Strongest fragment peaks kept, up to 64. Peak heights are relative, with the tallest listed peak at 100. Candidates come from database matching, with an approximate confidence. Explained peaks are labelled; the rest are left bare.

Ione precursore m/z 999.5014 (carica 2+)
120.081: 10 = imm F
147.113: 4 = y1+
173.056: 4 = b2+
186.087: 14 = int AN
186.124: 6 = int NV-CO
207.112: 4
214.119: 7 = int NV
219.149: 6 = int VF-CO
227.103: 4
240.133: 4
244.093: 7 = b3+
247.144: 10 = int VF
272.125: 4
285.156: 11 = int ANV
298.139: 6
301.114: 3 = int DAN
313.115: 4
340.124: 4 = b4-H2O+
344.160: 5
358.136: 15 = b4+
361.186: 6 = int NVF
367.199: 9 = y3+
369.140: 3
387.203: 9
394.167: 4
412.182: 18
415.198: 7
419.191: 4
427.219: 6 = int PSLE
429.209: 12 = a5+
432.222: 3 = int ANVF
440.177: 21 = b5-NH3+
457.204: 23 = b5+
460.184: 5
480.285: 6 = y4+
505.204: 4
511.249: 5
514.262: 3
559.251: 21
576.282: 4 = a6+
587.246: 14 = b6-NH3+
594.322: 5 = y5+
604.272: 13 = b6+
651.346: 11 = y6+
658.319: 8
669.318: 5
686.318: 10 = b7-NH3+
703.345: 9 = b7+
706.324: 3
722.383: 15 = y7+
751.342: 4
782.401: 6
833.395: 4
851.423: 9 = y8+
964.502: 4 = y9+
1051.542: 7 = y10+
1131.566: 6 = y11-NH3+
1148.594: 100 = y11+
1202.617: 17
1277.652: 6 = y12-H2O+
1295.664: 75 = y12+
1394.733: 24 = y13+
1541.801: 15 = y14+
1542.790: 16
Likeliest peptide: GDANVFVFPSLEAGNIGYK (confidence 99%)
Molecular formula: C92H136N22O28; Monoisotopic mass: 1996.9894 Da; Mass error: -0.6 ppm; Explained intensity: 74%; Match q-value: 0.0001; Precursor neutral mass: 1996.988 Da; Residues whose order the peaks leave open: G1-D2, G17-Y18

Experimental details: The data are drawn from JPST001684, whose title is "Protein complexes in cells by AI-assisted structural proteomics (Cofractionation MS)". Source species: Bacillus subtilis subsp. subtilis str. 168. Sample details: strain: 168. Proteins were subjected to digestion with trypsin. Mass spectrometer used: Q Exactive.